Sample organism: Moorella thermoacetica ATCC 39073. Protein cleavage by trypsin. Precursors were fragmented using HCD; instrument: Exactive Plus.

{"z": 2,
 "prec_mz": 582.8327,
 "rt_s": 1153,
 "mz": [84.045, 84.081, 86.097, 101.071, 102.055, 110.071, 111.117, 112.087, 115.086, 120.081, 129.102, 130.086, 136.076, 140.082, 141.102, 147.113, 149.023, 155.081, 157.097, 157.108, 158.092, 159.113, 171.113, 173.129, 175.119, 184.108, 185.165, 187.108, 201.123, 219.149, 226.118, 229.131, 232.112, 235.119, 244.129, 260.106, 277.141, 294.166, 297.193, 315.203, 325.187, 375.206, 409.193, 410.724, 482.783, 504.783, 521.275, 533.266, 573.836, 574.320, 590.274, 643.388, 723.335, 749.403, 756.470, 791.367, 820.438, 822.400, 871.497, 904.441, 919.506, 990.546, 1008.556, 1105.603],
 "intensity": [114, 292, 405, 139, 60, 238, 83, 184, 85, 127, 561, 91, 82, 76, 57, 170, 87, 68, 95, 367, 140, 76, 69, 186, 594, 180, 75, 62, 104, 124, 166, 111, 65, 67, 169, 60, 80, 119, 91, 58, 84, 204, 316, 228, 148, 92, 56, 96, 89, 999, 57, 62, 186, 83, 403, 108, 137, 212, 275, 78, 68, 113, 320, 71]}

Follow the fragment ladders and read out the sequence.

The precursor ion (m/z 582.8327, charge 2+) has a neutral mass of 1163.651 Da.

y fragments, read from the C-terminus, starting with one water and one proton (19.018):
y1 175.119: +156.101 = R
y? 643.388: +468.269 = an open gap
y? 756.470: +113.082 = L/I
y? 871.497: +115.027 = D
y? 1008.556: +137.059 = H
Between the last y ion and the whole peptide (MH+): 156.10 = R

Stepping through the b ions from the N-terminus, beginning from a proton (1.007):
b2 294.166: +293.159 = a gap, perhaps H + R
b3 409.193: +115.027 = D
b? 749.403: +340.210 = an open gap
b? 820.438: +71.035 = A
b? 919.506: +99.068 = V
b? 990.546: +71.040 = A
Interval from the last b ion to the full peptide (MH+ less H2O): 156.10 = R

Joining the ladders at b 749.403 and y 643.388: 227.13 = a gap, perhaps A + R, or L/I + N, or Q + V

Combined: RHDL[gap 227.13]AVAR. These steps give only the mass of each gap. Each L may be isoleucine.

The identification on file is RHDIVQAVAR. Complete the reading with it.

The gap of 227.13 is VQ, calculated 227.127.
Calculated mass 1163.652 Da; observed 1163.651 Da.

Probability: 99%
Marked peaks: y1 = 175.119; y6 = 643.388; y7 = 756.470; y8 = 871.497; y9 = 1008.556; y9^2 = 504.783; b2 = 294.166; b3 = 409.193; b6 = 749.403; b6^2 = 375.206; b7 = 820.438; b7^2 = 410.724; b8 = 919.506; b9 = 990.546; y1-18 = 157.108; y1-17 = 158.092; y2-17 = 229.131; b2-17 = 277.141; precursor-17^2 = 574.320; int AV = 171.113; imm Q-17 = 84.045; imm L/I = 86.097; imm Q = 101.071; imm H = 110.071; imm R-17 = 112.087